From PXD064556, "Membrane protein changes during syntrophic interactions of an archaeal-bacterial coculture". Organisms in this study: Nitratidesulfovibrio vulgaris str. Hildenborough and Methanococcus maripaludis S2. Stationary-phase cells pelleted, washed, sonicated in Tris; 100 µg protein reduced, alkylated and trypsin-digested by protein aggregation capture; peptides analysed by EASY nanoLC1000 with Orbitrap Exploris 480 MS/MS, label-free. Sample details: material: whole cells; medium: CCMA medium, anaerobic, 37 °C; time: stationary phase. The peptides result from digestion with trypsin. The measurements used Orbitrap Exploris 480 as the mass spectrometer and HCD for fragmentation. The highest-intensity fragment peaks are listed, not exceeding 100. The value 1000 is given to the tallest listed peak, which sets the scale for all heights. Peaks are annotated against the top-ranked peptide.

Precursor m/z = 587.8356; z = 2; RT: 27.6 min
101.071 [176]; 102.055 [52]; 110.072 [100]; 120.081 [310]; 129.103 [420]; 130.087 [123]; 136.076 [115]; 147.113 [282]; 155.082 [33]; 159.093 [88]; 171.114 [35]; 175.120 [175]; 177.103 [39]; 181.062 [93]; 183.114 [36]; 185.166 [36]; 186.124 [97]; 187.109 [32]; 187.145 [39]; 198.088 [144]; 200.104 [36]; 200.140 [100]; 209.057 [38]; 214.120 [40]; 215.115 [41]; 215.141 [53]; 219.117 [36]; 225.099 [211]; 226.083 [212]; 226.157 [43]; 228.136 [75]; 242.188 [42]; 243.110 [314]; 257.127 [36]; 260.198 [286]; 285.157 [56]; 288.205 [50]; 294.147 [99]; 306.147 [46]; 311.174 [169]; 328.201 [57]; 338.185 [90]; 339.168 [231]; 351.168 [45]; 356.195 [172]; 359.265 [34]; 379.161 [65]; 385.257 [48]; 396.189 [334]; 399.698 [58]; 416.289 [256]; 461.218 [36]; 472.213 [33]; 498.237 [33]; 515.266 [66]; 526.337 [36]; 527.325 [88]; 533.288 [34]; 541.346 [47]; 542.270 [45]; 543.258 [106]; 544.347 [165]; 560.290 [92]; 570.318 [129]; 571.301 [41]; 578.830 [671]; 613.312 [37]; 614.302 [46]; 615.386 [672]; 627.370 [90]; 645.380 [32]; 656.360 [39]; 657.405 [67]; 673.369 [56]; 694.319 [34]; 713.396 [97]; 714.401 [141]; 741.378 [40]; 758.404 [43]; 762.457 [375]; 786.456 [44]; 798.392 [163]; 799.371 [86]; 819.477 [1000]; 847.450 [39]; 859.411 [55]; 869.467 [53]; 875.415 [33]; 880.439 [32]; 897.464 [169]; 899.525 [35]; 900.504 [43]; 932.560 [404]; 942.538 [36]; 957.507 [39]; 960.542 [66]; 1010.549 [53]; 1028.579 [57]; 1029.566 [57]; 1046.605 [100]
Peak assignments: 147.113 y_1, 260.198 y_2, 359.265 y_3, 416.289 y_4, 544.347 y_5, 615.386 y_6, 762.457 y_7, 819.477 y_8, 932.560 y_9, 1046.605 y_10, 243.110 b_2, 356.195 b_3, 560.290 b_5, 129.103 y_1-18, 130.087 y_1-17, 242.188 y_2-18, 527.325 y_5-17, 225.099 b_2-18, 226.083 b_2-17, 338.185 b_3-18, 339.168 b_3-17, 396.189 b_4-17, 542.270 b_5-18, 543.258 b_5-17, 613.312 b_6-18, 614.302 b_6-17, 741.378 b_7-18, 798.392 b_8-18, 799.371 b_8-17, 897.464 b_9-18, 1010.549 b_10-18, 101.071 a_1, 215.115 a_2, 328.201 a_3, 578.830 precursor-18^2, 171.114 internal LG, 200.104 internal AQ, 200.140 internal NL-28, 228.136 internal NL, 257.127 internal AQG, 285.157 internal NLG, 120.081 immonium F
Putative IDs:
* QNLGFAQGVLK (high, 99%)
Elemental formula: C53H87N15O15
Calculated mass: 1173.6506 Da
Error: +5.1 ppm
Share of listed intensity explained: 70%
Backbone bonds with an ion: 10 of 10
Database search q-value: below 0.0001
From protein: Methyl-accepting chemotaxis protein (DVU_0668, Q72EB0)
Residues: 115-125
Stretches of unproven order: none